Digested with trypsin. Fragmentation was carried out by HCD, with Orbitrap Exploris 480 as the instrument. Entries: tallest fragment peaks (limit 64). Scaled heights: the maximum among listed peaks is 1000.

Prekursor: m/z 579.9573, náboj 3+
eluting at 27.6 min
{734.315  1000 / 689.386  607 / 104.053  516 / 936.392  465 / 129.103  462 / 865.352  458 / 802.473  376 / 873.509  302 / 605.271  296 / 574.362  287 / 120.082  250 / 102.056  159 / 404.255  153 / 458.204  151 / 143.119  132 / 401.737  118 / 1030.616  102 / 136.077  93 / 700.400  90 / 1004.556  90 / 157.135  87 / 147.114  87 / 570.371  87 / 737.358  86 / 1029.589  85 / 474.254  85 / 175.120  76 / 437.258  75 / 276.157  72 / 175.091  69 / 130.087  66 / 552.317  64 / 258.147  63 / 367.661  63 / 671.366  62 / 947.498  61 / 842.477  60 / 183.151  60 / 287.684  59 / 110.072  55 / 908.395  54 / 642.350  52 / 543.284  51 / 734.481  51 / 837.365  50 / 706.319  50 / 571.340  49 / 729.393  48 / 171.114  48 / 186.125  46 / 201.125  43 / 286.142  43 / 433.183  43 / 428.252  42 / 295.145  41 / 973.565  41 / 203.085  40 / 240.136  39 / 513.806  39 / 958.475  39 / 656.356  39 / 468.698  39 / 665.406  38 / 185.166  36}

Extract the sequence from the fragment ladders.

The precursor at m/z 579.9573, charge 3+, has a neutral mass of 1736.850 Da.

From the C-terminus, the y series, with water plus one proton (19.018) as its origin:
y1 147.114: +128.096 = K
y2 276.157: +129.043 = E
y3 404.255: +128.098 = K
y5 574.362: +170.107 = a gap consistent with A + V, or G + L/I
y6 689.386: +115.024 = maybe D
y7 802.473: +113.087 = L/I
y8 873.509: +71.036 = A
y9 1004.556: +131.047 = M
Last y -> MH+ (whole peptide): 733.30 = an open gap

With a proton (1.007) as the starting point, the b ladder from the N-terminus reads:
b ion 458.204: +457.197 = an open gap
b ion 605.271: +147.067 = F
b ion 734.315: +129.044 = E
b ion 865.352: +131.037 = M
b ion 936.392: +71.040 = A

These singly charged ions give only part of the sequence: <gap 457.197>FEMAL<gap 115.024><gap 170.107>KEK. L = Leu or Ile.

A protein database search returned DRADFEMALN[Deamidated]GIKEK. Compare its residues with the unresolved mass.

457.197: DRAD, 457.192 by calculation
115.024: N[Deamidated], 115.027 by calculation
170.107: GI, 170.106 by calculation
Its calculated mass is 1736.840 Da, and the precursor gives 1736.850.

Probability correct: 99%
Annotated peaks:
102.056	imm. E
104.053	imm. M
120.082	imm. F
129.103	y1-H2O
130.087	y1-NH3
143.119	internal GI-CO
147.114	y1
171.114	internal GI
175.091	internal MA-CO
203.085	internal MA
258.147	y2-H2O
276.157	y2
286.142	internal LN[Deamidated]G
287.684	y5++
367.661	b6++
401.737	y7++
404.255	y3
428.252	y8-H2O++
433.183	b7++
437.258	y8++
458.204	b4
468.698	b8++
574.362	y5
605.271	b5
689.386	y6
706.319	a6
734.315	b6
802.473	y7
837.365	a7
865.352	b7
873.509	y8
908.395	a8
936.392	b8
1004.556	y9